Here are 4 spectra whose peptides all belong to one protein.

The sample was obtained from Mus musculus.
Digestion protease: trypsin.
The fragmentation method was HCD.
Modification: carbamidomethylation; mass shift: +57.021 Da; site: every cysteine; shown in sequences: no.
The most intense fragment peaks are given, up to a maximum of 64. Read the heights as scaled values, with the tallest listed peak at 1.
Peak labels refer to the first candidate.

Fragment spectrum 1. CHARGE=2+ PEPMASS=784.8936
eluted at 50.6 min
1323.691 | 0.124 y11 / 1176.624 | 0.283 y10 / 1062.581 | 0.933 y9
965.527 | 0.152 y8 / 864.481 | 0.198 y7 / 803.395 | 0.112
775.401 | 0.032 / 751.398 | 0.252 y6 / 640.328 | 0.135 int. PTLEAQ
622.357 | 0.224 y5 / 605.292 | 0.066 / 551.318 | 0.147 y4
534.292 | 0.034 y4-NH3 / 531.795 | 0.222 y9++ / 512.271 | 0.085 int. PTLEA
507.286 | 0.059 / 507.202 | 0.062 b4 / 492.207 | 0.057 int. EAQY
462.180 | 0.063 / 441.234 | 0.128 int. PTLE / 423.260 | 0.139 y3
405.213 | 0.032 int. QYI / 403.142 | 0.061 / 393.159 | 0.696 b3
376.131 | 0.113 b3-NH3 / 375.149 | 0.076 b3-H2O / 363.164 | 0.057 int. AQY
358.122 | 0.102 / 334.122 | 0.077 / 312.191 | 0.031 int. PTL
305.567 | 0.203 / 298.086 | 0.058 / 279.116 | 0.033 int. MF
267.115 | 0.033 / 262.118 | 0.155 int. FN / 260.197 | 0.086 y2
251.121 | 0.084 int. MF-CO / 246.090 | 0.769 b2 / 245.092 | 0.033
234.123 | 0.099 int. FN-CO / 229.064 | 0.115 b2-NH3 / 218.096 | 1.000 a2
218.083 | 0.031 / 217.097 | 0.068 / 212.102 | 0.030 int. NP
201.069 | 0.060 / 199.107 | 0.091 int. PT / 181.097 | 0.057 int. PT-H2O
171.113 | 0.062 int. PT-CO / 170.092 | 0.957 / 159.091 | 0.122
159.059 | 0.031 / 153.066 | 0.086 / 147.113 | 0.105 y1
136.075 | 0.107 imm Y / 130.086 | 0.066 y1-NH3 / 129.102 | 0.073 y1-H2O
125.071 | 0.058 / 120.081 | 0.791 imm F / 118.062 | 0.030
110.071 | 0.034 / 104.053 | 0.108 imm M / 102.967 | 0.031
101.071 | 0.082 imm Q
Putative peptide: NMFNPTLEAQYIK, very strong, 99%

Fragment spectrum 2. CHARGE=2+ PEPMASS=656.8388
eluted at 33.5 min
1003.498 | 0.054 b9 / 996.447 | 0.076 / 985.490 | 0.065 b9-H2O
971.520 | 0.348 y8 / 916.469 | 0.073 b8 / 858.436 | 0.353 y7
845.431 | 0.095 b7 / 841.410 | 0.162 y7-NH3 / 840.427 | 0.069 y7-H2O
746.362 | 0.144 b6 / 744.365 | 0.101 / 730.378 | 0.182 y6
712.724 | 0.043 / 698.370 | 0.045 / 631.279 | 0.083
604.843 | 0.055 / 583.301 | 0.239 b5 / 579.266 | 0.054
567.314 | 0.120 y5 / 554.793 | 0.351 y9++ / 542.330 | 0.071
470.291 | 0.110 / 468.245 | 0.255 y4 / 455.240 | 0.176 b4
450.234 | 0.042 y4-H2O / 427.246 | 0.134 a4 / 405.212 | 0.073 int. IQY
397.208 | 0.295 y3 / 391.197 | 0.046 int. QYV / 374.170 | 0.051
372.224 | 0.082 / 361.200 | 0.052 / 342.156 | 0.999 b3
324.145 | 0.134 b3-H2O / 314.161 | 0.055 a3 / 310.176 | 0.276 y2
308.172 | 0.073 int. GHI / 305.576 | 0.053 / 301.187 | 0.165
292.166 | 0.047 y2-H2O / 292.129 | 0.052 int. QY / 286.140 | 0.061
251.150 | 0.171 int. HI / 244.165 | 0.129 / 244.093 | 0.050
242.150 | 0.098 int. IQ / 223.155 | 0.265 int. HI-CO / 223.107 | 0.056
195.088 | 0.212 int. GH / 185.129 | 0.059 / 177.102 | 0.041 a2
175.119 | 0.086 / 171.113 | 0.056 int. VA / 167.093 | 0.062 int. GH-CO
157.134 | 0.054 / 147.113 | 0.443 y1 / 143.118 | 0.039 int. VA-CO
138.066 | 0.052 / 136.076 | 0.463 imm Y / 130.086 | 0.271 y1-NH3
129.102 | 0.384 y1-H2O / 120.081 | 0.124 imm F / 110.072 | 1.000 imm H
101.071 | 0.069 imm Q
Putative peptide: FGHIQYVASYK, very strong, 99%

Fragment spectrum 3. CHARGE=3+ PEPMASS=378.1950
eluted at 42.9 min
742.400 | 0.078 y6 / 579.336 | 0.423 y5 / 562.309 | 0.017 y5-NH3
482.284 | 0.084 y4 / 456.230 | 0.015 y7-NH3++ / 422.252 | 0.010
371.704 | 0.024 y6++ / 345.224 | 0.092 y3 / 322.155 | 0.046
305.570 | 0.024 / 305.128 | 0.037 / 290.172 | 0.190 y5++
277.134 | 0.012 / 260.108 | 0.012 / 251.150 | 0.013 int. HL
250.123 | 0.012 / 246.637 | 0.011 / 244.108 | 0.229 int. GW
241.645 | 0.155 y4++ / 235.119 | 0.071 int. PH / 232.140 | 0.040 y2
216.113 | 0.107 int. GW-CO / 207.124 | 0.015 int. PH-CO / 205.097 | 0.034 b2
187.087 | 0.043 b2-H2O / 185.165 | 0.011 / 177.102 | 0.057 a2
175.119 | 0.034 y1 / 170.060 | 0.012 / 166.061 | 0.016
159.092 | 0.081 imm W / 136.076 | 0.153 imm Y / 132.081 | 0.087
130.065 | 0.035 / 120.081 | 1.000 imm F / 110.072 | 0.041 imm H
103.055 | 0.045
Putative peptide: FGWYPHLGR, very strong, 99%

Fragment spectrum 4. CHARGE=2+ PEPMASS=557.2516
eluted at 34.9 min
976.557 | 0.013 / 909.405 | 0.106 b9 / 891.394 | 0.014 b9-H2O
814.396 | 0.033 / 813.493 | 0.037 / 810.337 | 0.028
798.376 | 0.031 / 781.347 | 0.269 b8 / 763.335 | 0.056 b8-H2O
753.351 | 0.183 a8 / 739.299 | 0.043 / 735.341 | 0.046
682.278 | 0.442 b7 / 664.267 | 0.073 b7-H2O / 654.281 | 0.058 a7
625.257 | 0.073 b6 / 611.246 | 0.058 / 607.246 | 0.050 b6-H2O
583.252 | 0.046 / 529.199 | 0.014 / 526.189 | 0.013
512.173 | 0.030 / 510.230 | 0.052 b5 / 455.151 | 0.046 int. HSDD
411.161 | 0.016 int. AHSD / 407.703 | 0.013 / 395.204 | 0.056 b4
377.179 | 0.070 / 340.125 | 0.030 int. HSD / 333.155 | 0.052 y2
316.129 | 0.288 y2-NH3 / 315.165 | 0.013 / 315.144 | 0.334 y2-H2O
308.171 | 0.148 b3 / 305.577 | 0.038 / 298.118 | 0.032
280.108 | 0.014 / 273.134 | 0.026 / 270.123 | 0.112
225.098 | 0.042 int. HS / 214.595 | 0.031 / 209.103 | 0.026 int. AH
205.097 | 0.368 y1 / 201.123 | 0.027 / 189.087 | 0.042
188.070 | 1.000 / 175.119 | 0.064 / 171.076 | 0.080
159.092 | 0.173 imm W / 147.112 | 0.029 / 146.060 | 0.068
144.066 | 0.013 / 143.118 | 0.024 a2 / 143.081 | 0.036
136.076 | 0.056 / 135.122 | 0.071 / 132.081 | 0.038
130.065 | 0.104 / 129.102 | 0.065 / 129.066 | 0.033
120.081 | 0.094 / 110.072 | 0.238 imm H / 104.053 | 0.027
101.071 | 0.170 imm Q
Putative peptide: VAHSDDGVQW, very strong, 99%

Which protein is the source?
Lactadherin (Mfge8, P21956).

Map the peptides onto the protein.
NMFNPTLEAQYIK (272-284), FGWYPHLGR (338-346), FGHIQYVASYK (388-398), VAHSDDGVQW (399-408).

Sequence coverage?
That is 43 of 463 residues, so 9%.